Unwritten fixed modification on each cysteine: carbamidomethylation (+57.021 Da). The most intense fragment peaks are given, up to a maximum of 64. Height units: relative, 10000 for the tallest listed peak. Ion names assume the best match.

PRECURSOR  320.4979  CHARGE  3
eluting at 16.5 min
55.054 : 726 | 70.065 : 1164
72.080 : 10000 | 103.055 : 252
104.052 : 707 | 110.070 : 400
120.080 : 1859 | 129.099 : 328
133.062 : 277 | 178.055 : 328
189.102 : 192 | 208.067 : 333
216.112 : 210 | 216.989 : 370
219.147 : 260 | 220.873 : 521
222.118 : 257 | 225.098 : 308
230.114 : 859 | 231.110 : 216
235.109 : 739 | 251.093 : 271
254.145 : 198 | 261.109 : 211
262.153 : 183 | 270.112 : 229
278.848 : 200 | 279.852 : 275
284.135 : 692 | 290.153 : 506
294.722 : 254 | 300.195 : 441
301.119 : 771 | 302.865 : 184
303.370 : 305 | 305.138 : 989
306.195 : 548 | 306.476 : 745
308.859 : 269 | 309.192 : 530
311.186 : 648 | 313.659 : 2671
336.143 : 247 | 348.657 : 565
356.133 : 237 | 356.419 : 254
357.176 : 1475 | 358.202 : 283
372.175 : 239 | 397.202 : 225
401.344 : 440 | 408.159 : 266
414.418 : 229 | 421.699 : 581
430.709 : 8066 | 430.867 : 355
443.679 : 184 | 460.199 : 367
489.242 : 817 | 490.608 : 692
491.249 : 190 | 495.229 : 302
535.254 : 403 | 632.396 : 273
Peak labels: 133.062 (y(1) +N) | 230.114 (y(2) +P) | 358.202 (y(3) +K) | 489.242 (y(4) +M) | 313.659 (y(5)^2 +H) | 357.176 (y(6)^2 +S) | 430.709 (y(7)^2 +F) | 348.657 (y(6)-NH3^2) | 421.699 (y(7)-H2O^2) | 219.147 (a(2)) | 225.098 (int SH) | 235.109 (int FS) | 397.202 (int HMK) | 70.065 (P immonium) | 72.080 (V immonium) | 104.052 (M immonium) | 110.070 (H immonium) | 120.080 (F immonium)
ID: VFSHMKPN
Estimated probability: 99%
Chemical formula: C43H66N12O11S
Calculated mass: 958.4695 Da
Mass error: +2.5 ppm
Intensity explained: 65%
Bond coverage: 7 of 7
Neutral mass: 958.472 Da
Order not shown by the fragments: none

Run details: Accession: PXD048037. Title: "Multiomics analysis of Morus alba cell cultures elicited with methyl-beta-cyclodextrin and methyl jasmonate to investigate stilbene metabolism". Sample source (organism): Morus alba. Lyophilized cells washed, phenol protein extraction, methanol/ammonium acetate precipitation, trypsin digestion, C18 cleanup; Agilent 1290 UHPLC with AdvanceBio Peptide mapping column, 3-40% ACN gradient, 6550 iFunnel Q-TOF, Auto MS/MS top 20, label-free. Conditions of this sample: material: suspension culture cells; extract: total protein, phenol extraction, tryptic digest. The protease here was trypsin. Instrument: 6550 iFunnel Q-TOF LC/MS (fragmentation by CID).